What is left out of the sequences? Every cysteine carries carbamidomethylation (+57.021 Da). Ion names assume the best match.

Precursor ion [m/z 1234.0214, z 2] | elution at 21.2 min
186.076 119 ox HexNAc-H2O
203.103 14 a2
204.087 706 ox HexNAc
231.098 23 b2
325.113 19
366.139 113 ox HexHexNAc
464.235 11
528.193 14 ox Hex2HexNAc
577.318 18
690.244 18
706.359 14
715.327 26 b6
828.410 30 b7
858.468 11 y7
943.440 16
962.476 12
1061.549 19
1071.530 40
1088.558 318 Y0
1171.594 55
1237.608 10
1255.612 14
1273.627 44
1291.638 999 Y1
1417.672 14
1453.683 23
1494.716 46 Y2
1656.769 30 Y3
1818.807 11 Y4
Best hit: TEVQQELN(HexNAc2Hex6)K, probability 0.90
Elemental formula: C97H163N15O58
Monoisotopic mass: 2466.0266 Da
Mass error: +0.7 ppm
Share of listed intensity explained: 88%
Backbone bonds with an ion: 3 of 8
Protein match: Hexose-6-phosphate dehydrogenase/glucose 1-dehydrogenase (H6PD, A0A671WC99)
Observed mass: 2466.028 Da
Order not shown by the fragments: T1-E2, V3-E6, N8-K9

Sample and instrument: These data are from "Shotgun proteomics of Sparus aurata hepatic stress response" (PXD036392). The sample is from Sparus aurata. Sample conditions: material: liver; trial: overcrowding; time: 54 days. Protein digestion was performed with trypsin. The instrument used was Q Exactive.